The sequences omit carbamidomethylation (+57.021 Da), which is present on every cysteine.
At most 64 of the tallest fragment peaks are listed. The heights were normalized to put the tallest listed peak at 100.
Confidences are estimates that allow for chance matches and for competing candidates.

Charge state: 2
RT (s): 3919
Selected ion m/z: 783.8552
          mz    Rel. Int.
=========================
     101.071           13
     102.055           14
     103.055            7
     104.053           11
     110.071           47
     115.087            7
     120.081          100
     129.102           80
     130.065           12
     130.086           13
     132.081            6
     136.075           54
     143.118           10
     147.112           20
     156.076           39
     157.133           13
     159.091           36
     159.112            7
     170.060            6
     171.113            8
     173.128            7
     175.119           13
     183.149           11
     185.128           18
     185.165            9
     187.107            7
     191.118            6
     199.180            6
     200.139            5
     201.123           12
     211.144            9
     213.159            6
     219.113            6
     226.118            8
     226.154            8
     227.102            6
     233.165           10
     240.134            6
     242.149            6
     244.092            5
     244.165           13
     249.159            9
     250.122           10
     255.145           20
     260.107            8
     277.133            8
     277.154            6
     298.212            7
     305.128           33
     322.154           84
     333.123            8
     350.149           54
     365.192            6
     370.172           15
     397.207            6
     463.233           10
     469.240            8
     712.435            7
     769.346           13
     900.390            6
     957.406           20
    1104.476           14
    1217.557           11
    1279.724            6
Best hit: WYLFGMGNEVDVH (confidence 99%)
Modified residues: none
Molecular formula: C73H99N17O20S
Theoretical neutral mass: 1565.6973 Da
Intensity explained: 55%
Cleavages seen: 9 of 12
Protein match: Ceruloplasmin (CP, P00450)
Protein's organism: Homo sapiens
Precursor neutral mass: 1565.696 Da
Specificity: one end was not made by the enzyme
Annotated peaks: 156.076 y1, 255.145 y2, 370.172 y3, 469.240 y4, 769.346 y7, 900.390 y8, 957.406 y9, 1104.476 y10, 1217.557 y11, 350.149 b2, 463.233 b3, 322.154 a2, 244.092 int NE, 249.159 int YL-CO, 277.154 int YL, 102.055 E immonium, 104.053 M immonium, 110.071 H immonium, 120.081 F immonium, 136.075 Y immonium, 159.091 W immonium

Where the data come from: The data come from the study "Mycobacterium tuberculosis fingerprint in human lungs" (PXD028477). The study covers Homo sapiens and Mycobacterium tuberculosis H37Rv. Sample details: material: exhaled breath condensate; extract: total protein, trypsin digest. The digesting enzyme was trypsin. Run on Q Exactive HF-X.